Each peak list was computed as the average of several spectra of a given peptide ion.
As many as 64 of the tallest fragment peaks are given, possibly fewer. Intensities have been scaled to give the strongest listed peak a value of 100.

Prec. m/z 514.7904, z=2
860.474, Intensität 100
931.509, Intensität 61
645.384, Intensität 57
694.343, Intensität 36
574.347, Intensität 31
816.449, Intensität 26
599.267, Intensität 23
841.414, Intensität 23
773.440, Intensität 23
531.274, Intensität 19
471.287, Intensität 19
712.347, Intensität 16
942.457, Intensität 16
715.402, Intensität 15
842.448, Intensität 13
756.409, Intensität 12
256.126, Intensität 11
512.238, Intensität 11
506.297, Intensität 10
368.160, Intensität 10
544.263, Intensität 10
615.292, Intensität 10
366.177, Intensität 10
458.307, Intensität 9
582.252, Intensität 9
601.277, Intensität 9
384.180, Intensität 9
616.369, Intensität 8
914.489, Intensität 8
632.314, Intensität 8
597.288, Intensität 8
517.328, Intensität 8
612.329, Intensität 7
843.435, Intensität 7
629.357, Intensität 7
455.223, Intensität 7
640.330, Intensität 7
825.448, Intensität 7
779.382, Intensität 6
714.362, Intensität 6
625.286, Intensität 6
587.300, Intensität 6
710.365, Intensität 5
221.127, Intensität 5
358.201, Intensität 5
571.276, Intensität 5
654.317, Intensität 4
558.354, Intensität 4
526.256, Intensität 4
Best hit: PASQAGSLIGK 99%
Modified residues: none
Monoisotopic mass: 1027.5662 Da
Backbone bonds with an ion: 9 of 10
Residues the ladder does not order: G10-K11
What each peak is:
ion	m/z
b3	256.126
b4-H2O	366.177
b4	384.180
b5	455.223
b6	512.238
y5	517.328
a7	571.276
y6	574.347
b7-NH3	582.252
b7	599.267
y7	645.384
b8-H2O	694.343
b8	712.347
y8-NH3	756.409
y8	773.440
b9	825.448
y9-NH3	843.435
y9	860.474
y10-NH3	914.489
y10	931.509

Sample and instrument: The sample under study is from Zea mays. Dissociation method: CID.